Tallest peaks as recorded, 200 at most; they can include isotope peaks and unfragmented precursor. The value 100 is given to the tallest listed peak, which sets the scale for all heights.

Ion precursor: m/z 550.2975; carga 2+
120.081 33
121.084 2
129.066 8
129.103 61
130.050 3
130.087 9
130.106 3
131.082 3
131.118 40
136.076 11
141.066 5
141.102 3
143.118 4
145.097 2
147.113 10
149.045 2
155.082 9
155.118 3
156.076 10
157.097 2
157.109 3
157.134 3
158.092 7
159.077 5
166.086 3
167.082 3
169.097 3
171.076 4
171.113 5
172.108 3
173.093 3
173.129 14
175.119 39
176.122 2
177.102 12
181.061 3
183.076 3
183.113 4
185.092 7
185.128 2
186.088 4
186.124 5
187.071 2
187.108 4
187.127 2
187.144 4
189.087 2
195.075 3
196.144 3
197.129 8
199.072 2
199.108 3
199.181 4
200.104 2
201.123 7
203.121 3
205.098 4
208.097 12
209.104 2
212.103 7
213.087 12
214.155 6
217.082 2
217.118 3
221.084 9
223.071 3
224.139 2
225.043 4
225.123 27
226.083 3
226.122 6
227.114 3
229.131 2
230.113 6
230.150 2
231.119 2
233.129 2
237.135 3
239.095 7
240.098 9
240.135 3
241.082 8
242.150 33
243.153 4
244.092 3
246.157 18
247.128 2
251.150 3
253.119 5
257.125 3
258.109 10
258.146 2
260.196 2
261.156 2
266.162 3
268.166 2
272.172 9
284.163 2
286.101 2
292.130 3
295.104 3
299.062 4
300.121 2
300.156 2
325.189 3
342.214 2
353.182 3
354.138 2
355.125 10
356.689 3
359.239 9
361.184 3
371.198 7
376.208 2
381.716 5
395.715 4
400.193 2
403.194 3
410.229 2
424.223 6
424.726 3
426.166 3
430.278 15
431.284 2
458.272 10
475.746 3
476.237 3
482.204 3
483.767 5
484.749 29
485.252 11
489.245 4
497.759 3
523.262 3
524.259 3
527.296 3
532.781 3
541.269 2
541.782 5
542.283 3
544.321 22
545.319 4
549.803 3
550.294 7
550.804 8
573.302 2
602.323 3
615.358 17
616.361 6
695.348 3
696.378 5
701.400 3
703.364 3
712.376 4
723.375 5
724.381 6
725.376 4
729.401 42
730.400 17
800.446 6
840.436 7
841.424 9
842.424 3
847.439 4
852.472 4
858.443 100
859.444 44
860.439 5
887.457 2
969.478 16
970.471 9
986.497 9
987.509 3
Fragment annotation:
157.109	y1-H2O
157.134	internal AL-CO
158.092	y1-NH3
175.119	y1
176.122	y1 isotope
185.128	internal AL
186.088	internal NA
214.155	a2
224.139	b2-H2O
225.123	b2-NH3
226.083	internal EN-H2O
229.131	y2-NH3
230.113	internal QE-CO
231.119	internal QE-CO isotope
240.098	internal QE-H2O
242.150	b2
243.153	b2 isotope
244.092	internal EN
246.157	y2
257.125	internal ANA
258.109	internal QE
342.214	y3-NH3
353.182	b3-H2O
356.689	y7-NH3 2+
359.239	y3
430.278	y4
431.284	y4 isotope
484.749	y9-H2O 2+
485.252	y9-H2O 2+ isotope
527.296	y5-NH3
541.782	prec-NH3 2+
542.283	prec-NH3 2+ isotope
544.321	y5
550.294	prec 2+
615.358	y6
616.361	y6 isotope
712.376	y7-NH3
729.401	y7
730.400	y7 isotope
840.436	y8-H2O
841.424	y8-NH3
842.424	y8-NH3 isotope
858.443	y8
859.444	y8 isotope
969.478	y9-NH3
986.497	y9
987.509	y9 isotope
Peptide matches:
1) IQENANALAR, 99%
Elemental formula: C45H78N16O16
Theoretical neutral mass: 1098.5782 Da
Intensity explained: 47%
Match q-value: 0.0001
From protein: Fructose-bisphosphate aldolase B (Aldob, Q91Y97)
Protein's organism: Mus musculus
Observed mass: 1098.580 Da
Order not fixed by the main ion series: none

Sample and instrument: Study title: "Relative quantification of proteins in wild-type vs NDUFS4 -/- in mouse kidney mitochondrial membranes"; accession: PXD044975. The sample was obtained from Mus musculus. Proteins were digested with trypsin. The mass spectrometer used was Q Exactive HF, with HCD as the fragmentation method.